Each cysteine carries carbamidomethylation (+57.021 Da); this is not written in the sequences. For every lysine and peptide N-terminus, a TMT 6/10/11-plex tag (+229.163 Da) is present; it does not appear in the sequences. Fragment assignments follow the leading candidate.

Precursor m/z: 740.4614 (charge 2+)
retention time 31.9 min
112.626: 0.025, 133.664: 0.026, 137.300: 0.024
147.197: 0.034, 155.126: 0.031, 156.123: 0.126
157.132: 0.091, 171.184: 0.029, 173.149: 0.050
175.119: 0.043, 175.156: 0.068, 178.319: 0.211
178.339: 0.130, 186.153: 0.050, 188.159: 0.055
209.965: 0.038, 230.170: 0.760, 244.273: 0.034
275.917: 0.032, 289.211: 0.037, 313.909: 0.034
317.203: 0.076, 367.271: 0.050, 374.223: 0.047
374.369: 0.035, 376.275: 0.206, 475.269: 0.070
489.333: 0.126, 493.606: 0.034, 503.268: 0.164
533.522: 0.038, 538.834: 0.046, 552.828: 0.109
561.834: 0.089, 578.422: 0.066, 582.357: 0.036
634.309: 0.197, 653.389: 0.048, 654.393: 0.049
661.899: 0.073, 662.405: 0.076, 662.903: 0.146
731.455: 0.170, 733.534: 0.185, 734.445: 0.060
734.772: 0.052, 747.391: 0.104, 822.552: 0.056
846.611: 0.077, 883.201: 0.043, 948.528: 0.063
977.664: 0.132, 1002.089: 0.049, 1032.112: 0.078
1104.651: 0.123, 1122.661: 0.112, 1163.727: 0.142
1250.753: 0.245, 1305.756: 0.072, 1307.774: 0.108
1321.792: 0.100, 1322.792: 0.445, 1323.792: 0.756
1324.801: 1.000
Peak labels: y1 +K 376.28 | y2 +K 733.53 | y3 +I 846.61 | y4 +M 977.66 | y4++ 489.33 | y6 +GE 1163.73 | b1 +S 317.20 | b2 +G 374.22 | b3 +E 503.27 | b4 +M 634.31 | b5 +I 747.39 | b6 +K 1104.65 | b6++ 552.83 | a1 289.21 | a3 475.27 | prec-H2O++ 731.46 | whole tag 230.17
Candidate sequences:
  SGEMIKK | confident
Chemical formula: C57[13C]12H121N12[15N]3O17S
Calculated mass: 1478.9099 Da
Precursor mass error: -1.1 ppm
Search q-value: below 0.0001
Protein match: Far upstream element-binding protein 2 (KHSRP, Q92945)
Observed mass: 1478.908 Da
Residues whose order the peaks leave open: none

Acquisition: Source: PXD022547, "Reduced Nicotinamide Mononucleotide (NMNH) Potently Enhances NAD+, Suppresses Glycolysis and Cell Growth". Species: Homo sapiens. Sample details: material: cultured cells. Enzyme: trypsin. Mass spectrometer: Orbitrap Fusion Lumos. Fragmentation method: HCD.